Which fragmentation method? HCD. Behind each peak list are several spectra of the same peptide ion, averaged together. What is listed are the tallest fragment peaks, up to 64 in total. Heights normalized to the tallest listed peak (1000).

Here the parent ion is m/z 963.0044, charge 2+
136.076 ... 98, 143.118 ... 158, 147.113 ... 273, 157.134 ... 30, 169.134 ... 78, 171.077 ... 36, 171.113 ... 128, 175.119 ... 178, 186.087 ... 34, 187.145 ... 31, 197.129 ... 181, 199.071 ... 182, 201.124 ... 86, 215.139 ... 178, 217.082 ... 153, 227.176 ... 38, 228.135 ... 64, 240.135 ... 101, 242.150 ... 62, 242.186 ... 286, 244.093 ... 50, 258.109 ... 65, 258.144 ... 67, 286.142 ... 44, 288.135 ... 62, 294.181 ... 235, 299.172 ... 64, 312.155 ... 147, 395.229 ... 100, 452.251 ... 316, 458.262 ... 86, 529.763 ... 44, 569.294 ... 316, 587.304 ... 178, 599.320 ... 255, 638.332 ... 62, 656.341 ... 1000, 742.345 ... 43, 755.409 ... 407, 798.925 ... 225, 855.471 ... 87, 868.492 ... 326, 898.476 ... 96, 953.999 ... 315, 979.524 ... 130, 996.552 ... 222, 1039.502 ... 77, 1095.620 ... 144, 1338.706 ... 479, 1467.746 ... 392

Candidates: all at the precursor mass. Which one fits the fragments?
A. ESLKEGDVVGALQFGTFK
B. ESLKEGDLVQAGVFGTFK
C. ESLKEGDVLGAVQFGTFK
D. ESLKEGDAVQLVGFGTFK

Best fit: D

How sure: 99%
Ion assignments: 147.113 [y(1)]; 294.181 [y(2)]; 395.229 [y(3)]; 452.251 [y(4)]; 599.320 [y(5)]; 656.341 [y(6)]; 755.409 [y(7)]; 868.492 [y(8)]; 996.552 [y(9)]; 1095.620 [y(10)]; 1338.706 [y(13)]; 1467.746 [y(14)]; 898.476 [y(17)^2]; 217.082 [b(2)]; 458.262 [b(4)]; 587.304 [b(5)]; 638.332 [y(6)-H2O]; 979.524 [y(9)-NH3]; 199.071 [b(2)-H2O]; 312.155 [b(3)-H2O]; 569.294 [b(5)-H2O]; 1039.502 [b(10)-H2O]; 953.999 [prec-H2O^2]; 143.118 [internal-AV-CO]; 171.113 [internal-AV]; 201.124 [internal-SL]; 228.135 [internal-VQ]; 240.135 [internal-KE-H2O]; 242.150 [internal-QL]; 242.186 [internal-LK]; 244.093 [internal-GDA]; 258.144 [internal-KE]; 286.142 [internal-DAV]; 299.172 [internal-AVQ]